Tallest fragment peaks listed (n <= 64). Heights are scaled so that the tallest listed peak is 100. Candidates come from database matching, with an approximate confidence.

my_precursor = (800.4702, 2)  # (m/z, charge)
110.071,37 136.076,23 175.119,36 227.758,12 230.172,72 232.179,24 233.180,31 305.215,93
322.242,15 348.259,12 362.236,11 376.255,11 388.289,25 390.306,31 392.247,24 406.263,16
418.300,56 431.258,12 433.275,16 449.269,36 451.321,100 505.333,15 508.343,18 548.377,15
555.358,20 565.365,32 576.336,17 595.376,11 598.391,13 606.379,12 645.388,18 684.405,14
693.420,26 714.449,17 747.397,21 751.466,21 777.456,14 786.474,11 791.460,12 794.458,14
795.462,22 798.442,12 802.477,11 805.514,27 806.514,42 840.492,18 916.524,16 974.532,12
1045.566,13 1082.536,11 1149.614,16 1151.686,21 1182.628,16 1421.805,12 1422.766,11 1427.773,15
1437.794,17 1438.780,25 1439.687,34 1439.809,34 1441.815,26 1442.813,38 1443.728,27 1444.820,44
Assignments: 451.321 [y1] | 598.391 [y2] | 802.477 [y4] | 916.524 [y5] | 1045.566 [y6] | 1182.628 [y7] | 418.300 [b1] | 555.358 [b2] | 684.405 [b3] | 798.442 [b4] | 1149.614 [b7] | 390.306 [a1] | 791.460 [precursor-H2O++] | 110.071 [imm H] | 305.215 [intact tag]
Best hit: [TMTpro]-IHENGFFK[TMTpro]
Match confidence: 90%
Close rivals: none close
Modified residues: a TMTpro tag on the N-terminus and a TMTpro tag on K8
Molecular formula: C63[13C]14H116N14[15N]4O18
Mass error: +12.0 ppm
Share of listed intensity explained: 30%
Cleavages seen: 6 of 7
Order not fixed by the main ion series: G5-F6

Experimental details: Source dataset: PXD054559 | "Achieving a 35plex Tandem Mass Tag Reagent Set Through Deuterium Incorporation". Taxonomy: Homo sapiens. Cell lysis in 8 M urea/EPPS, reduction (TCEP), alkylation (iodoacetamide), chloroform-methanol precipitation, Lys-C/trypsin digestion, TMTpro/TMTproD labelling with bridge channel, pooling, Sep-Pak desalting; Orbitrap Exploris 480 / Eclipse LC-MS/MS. Conditions of this sample: material: cells. Digestion: trypsin. MS2 fragmentation method: HCD.